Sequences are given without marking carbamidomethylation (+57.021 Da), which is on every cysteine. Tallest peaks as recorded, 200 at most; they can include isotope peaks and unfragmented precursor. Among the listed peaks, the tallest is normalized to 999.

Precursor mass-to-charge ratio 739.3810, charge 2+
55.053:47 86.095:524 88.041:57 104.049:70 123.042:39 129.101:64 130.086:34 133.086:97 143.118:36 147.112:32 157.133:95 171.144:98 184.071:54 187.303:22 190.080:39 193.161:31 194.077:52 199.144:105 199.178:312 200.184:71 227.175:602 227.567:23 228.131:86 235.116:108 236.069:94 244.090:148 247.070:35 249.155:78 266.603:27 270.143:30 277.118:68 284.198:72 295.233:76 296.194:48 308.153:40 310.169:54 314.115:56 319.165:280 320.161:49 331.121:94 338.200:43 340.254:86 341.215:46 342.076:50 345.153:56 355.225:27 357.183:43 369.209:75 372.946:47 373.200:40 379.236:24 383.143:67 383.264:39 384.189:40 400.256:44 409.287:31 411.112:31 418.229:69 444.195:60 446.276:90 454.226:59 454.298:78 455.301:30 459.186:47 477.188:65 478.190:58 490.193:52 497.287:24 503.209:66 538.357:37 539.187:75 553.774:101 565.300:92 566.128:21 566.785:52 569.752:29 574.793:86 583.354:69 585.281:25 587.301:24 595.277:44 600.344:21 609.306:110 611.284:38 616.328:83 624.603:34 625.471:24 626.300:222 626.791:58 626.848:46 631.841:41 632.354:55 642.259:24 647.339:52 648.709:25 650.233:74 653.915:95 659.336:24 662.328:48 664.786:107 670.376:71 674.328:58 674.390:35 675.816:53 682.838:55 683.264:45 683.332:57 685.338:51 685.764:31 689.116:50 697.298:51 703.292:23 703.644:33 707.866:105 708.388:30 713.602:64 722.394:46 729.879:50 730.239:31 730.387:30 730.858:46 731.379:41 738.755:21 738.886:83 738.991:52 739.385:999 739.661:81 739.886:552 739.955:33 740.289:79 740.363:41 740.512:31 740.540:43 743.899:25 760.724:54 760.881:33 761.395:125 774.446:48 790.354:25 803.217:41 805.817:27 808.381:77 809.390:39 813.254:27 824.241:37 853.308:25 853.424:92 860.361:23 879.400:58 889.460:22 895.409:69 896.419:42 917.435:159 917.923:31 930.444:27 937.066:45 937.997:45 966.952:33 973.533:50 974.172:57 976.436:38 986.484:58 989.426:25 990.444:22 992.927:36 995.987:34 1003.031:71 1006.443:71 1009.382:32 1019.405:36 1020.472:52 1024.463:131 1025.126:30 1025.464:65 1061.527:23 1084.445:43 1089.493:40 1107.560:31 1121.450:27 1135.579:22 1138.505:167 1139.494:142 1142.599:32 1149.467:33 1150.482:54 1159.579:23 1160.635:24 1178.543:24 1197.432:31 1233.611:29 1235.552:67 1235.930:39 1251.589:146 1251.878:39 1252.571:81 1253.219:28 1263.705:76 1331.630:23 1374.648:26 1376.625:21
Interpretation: LLLNESNEFVGDK, probability 0.99
Modified residues: none | Elemental formula: C65H104N16O23 | Precursor error: +1.0 ppm | Explained intensity: 38% | Backbone bonds with an ion: 10 of 12 | Protein match: Triosephosphate isomerase (L484_025239, W9S4U6) | Residues: 101-113 | Observed mass: 1476.747 Da | Residues the ladder does not order: N7-E8, G11-D12
Fragment ions: 147.11 (y1+); 319.17 (y3+); 418.23 (y4+); 565.30 (y5+); 808.38 (y7+); 895.41 (y8+); 1024.46 (y9+); 1138.51 (y10+); 569.75 (y10++); 1251.59 (y11+); 626.30 (y11++); 682.84 (y12++); 227.18 (b2+); 340.25 (b3+); 454.30 (b4+); 583.35 (b5+); 670.38 (b6+); 1159.58 (b10+); 1331.63 (b12+); 129.10 (y1-H2O+); 130.09 (y1-NH3+); 1006.44 (y9-H2O+); 674.33 (y12-NH3++); 199.18 (a2+); 730.86 (prec-NH3++); 739.39 (prec++); 478.19 (internal-SNEF); 86.10 (immonium L/I); 455.30 (b4+ M+1); 739.89 (prec++ M+1); 809.39 (y7+ M+1); 896.42 (y8+ M+1); 1025.46 (y9+ M+1)

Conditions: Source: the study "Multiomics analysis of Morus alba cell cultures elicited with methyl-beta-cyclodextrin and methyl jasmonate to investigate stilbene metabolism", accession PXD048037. This one is from Morus alba. Sample conditions: material: suspension culture cells; extract: total protein, phenol extraction, tryptic digest. The proteins underwent trypsin digestion. Tandem mass spectra were obtained on 6550 iFunnel Q-TOF LC/MS by means of CID fragmentation.